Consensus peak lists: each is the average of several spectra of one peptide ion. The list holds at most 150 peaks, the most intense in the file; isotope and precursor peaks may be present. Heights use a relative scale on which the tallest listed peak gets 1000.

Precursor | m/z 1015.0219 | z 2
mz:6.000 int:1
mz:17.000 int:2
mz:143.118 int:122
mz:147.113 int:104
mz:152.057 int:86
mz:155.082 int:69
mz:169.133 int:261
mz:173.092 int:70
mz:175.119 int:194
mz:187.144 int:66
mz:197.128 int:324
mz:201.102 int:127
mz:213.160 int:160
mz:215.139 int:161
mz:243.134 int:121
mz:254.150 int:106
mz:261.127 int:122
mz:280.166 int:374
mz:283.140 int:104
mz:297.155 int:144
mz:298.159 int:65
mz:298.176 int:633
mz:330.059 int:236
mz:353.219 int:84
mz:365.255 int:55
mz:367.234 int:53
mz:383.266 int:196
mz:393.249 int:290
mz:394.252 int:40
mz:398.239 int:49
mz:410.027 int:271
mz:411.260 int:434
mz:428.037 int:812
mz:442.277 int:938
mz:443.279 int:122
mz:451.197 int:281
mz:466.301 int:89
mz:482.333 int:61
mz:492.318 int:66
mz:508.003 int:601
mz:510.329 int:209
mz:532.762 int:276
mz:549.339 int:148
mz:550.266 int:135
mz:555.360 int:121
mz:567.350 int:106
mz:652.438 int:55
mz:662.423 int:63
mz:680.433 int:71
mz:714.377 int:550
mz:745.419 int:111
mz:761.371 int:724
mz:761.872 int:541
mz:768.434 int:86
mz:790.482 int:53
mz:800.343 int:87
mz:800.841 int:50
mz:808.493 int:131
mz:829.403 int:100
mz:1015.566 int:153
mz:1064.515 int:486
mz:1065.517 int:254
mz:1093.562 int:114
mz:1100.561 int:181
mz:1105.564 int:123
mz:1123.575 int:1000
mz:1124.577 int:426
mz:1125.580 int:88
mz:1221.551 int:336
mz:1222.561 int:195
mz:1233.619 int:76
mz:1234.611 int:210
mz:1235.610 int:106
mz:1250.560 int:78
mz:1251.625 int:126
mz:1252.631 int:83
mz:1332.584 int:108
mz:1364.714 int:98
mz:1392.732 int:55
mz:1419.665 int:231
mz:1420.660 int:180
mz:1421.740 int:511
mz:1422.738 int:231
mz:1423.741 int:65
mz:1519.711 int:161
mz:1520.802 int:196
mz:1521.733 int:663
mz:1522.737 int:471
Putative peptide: PVTIVGLQPEEGSS(ph)IPGIR (50%); PVTIVGLQPEEGS(ph)SIPGIR (50%)
Too few site-determining ions to place the modification firmly.
Protein: Cysteine synthase B (cysM, P16703) | Protein positions: 192-210 | Taxon: Escherichia coli
Peak identities, assuming the first: int(PG) 155.082, a2 169.133, y1 175.119, int(TI-CO) 187.144, b2 197.128, int(IV) 213.160, int(TI) 215.139, b3-H2O 280.166, b3 298.176, a4 383.266, b4-H2O 393.249, b4-H2O+i 394.252, int(VGLQ) 398.239, b4 411.260, y4 442.277, y4+i 443.279, a5 482.333, b5-H2O 492.318, b5 510.329, b6-H2O 549.339, y5 555.360, b6 567.350, a7 652.438, b7-H2O 662.423, b7 680.433, y8-H3PO4 768.434, b8-H2O 790.482, b8 808.493, y11-H3PO4 1123.575, y11-H3PO4+i 1124.577, y11-H3PO4+2i 1125.580, y11 1221.551, y11+i 1222.561, y12-H3PO4 1251.625, y12-H3PO4+i 1252.631, y12-NH3 1332.584, y13-H3PO4 1364.714, y14-H3PO4 1421.740, y14-H3PO4+i 1422.738, y14-H3PO4+2i 1423.741, y14 1519.711, y15-H3PO4 1520.802

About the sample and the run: The analysed material came from Escherichia coli. Method used for fragmentation: HCD.